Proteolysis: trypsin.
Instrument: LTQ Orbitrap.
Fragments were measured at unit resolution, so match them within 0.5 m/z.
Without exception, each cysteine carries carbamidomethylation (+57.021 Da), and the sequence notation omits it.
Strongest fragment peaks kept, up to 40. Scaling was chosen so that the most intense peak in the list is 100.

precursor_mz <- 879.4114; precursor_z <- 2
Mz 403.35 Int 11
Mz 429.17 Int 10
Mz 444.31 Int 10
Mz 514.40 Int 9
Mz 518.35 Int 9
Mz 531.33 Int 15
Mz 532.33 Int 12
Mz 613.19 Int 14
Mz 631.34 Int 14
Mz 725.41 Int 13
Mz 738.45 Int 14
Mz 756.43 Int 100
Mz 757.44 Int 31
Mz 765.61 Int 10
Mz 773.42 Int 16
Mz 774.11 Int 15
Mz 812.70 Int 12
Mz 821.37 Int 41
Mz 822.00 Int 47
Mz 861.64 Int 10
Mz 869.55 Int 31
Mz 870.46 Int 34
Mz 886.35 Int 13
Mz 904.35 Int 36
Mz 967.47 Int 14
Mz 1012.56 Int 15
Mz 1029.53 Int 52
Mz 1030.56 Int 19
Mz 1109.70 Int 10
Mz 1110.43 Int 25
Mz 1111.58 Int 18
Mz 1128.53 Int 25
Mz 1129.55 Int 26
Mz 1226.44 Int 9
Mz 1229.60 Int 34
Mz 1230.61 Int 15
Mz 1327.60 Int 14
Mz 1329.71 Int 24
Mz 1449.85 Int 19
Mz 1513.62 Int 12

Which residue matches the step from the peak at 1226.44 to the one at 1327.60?
A residue mass of 101.05, that of threonine (T), matches the observed gap of 101.16.

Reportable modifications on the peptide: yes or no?
Yes. To report: phosphorylation on S13.

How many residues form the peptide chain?
15 residues.

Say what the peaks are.
mz,ion
429.17,y3
967.47,y8
1226.44,y10
1327.60,y11
631.34,b6
904.35,b8
1129.55,b10
1329.71,b12
444.31,y4-H3PO4
531.33,y5-H3PO4
756.43,y7-H3PO4
869.55,y8-H3PO4
1029.53,y9-H3PO4
1110.43,y9-NH3
1128.53,y10-H3PO4
1229.60,y11-H3PO4
1449.85,y13-H3PO4
725.41,y13-H3PO4^2
514.40,b5-H2O
773.42,b7-H2O
886.35,b8-H2O
1513.62,b14-H3PO4
774.11,y14-H3PO4^2 or y13^2
870.46,prec-H2O^2
757.44,y7-H3PO4 iso1
1030.56,y9-H3PO4 iso1
1230.61,y11-H3PO4 iso1

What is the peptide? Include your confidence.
{"LPGYTVCLPQSLS(+79.97)DK": "fairly high, 95%", "LPGYTVCLPQS(+79.97)LSDK": "very low, 5%"}

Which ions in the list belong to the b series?
b6, b8, b10 and b12.

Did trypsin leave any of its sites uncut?
No missed cleavages.

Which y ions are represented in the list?
y3, y8, y10 and y11.

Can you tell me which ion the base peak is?
Ion: y7-H3PO4. m/z: 756.43. Corresponds to the last 7 residues (PQSLSDK), charge 1+ after loss of phosphoric acid.